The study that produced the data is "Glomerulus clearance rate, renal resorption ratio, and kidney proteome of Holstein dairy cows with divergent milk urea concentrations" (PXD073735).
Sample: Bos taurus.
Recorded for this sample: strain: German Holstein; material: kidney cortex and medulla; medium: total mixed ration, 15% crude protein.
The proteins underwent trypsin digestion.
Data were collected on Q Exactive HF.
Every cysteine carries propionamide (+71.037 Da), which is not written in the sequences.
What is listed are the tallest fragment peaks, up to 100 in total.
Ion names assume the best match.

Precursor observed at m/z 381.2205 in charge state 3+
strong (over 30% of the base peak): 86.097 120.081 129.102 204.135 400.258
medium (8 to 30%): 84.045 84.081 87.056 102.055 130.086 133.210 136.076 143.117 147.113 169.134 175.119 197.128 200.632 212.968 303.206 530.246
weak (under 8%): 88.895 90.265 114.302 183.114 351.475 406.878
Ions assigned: y1 = 147.113, y2 = 204.135, y3 = 303.206, y4 = 400.258, y4^2+ = 200.632, b5 = 530.246, y1-18 = 129.102, y1-17 = 130.086, b2-18 = 183.114, int(VP-28) = 169.134, int(VP) = 197.128, imm(E-18) = 84.045, imm(K-17) = 84.081, imm(L/I) = 86.097, imm(E) = 102.055
Best hit: VTEAEIVPVGK
Estimated probability: 0.99
Close rivals: none
Modified residues: none
Molecular formula: C51H88N12O17
Explained intensity: 69%
Bonds covered: 5 of 10
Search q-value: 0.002
Organism: Bos taurus
Precursor neutral mass: 1140.640 Da